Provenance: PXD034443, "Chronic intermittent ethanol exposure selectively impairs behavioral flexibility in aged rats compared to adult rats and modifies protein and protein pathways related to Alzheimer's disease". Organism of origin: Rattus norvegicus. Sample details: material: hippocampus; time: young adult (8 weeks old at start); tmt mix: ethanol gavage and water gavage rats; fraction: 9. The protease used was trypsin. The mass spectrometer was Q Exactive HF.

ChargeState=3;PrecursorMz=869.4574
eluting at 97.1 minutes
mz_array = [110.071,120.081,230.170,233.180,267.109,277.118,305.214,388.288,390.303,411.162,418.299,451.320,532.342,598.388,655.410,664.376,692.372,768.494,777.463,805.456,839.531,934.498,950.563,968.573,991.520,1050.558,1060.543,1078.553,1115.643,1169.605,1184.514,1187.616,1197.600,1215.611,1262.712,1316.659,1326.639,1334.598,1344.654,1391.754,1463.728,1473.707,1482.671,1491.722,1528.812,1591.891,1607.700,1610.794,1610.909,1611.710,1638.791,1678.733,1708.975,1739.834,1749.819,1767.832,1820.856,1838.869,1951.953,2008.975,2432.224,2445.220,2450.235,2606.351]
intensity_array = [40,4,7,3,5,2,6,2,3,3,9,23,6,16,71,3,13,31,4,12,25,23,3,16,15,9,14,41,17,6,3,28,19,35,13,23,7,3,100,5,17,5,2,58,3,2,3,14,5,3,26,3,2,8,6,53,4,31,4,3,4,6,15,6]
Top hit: [+304.2071]-INC[+57.0215]LEGSHEFFEAIGFK[+304.2071] (0.99)
Modified residues: a TMTpro tag on the N-terminus, carbamidomethylation on C3 and a TMTpro tag on K17 | Error: +0.3 ppm | Share of listed intensity explained: 93% | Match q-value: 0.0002 | From protein: UBX domain protein 6 (Ubxn6, A0A0G2K012) | Location: 291-307 | Organism: Rattus norvegicus | Neutral mass: 2605.350 Da
Ion assignments:
m/z 1344.654: b9
m/z 655.410: y3
m/z 1491.722: b10
m/z 1767.832: b12
m/z 1078.553: b7
m/z 110.071: imm(H)
m/z 1215.611: b8
m/z 1838.869: b13
m/z 768.494: y4
m/z 1187.616: a8
m/z 1638.791: b11
m/z 839.531: y5
m/z 934.498: b5
m/z 451.320: y1
m/z 1316.659: a9
m/z 1197.600: b8-H2O
m/z 1463.728: a10
m/z 1115.643: y7
m/z 968.573: y6
m/z 598.388: y2
m/z 991.520: b6
m/z 1610.794: a11
m/z 1060.543: b7-H2O
m/z 692.372: b3
m/z 1262.712: y8
m/z 805.456: b4
m/z 1050.558: a7
m/z 418.299: b1
m/z 1739.834: a12
m/z 1326.639: b9-H2O
m/z 1749.819: b12-H2O
m/z 2606.351: prec
m/z 305.214: cleaved tag
m/z 532.342: b2
m/z 1473.707: b10-H2O
m/z 1391.754: y9
m/z 267.109: HE internal
m/z 1951.953: b14
m/z 1820.856: b13-H2O
m/z 777.463: a4
m/z 120.081: imm(F)
m/z 2008.975: b15
m/z 390.303: a1
m/z 411.162: EGSH internal
m/z 950.563: y6-H2O
m/z 1528.812: y10
m/z 664.376: a3
m/z 277.118: EF internal